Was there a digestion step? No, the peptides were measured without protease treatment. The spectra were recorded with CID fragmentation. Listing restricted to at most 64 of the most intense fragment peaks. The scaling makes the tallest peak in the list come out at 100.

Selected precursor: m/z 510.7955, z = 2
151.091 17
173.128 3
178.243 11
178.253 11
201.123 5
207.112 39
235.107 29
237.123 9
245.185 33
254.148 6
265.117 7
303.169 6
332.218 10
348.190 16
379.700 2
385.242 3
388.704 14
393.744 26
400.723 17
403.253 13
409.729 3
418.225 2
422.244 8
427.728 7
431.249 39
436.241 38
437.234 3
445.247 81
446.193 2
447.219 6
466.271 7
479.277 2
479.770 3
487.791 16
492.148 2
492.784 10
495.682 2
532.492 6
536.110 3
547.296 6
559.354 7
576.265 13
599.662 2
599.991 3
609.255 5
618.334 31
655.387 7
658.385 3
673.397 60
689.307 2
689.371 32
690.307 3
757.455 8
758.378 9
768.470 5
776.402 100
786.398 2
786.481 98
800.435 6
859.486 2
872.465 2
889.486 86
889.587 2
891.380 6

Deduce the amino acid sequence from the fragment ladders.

Neutral precursor mass: 1019.576 Da, from m/z 510.7955 at charge 2+.

Take water plus a proton (19.018) as the start and read the y series from the C-terminus:
y2 245.185: +226.167 = tentatively L/I + L/I
y3 332.218: +87.033 = S
y4 403.253: +71.035 = A
y5 559.354: +156.101 = R
y6 673.397: +114.043 = N
y7 786.481: +113.084 = L/I
From the last y ion up to MH+: 234.10 = a gap consistent with A + Y, or F + S, or H + P

The b series is read from the N-terminus and starts from a proton (1.007):
b2 235.107: +234.100 = a gap consistent with A + Y, or F + S, or H + P
b3 348.190: +113.083 = L/I
b5 618.334: +270.144 = a gap consistent with N + R
b6 689.371: +71.037 = A
b7 776.402: +87.031 = S
b8 889.486: +113.084 = L/I
The gap from the last b ion to the whole peptide (MH+, less water) is 113.09, which corresponds to L/I

Combined: {234.100}LNRASLL. These steps give only the mass of each gap. Mass does not tell L from I, so L stands for either.

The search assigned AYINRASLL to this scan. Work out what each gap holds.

The gap of 234.100 is AY, calculated 234.100.
Whole peptide: calculated 1019.576 Da, measured 1019.576.

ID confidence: confident, 99%
What each peak is:
mz,ion
173.128,int(SL-CO)
201.123,int(SL)
207.112,a2
235.107,b2
245.185,y2
332.218,y3
348.190,b3
379.700,b7-H2O^2
385.242,y4-H2O
388.704,b7^2
393.744,y7^2
403.253,y4
436.241,b8-H2O^2
445.247,b8^2
466.271,y8-H2O^2
547.296,int(YINR)
559.354,y5
618.334,b5
655.387,y6-H2O
673.397,y6
689.371,b6
768.470,y7-H2O
776.402,b7
786.481,y7
872.465,b8-NH3
889.486,b8
Probably mixed in: TYPDVNNSI, 2+, precursor 511.74. Ions: b2 265.117, y4 447.219, b5 576.265, b6 690.307, b8 891.380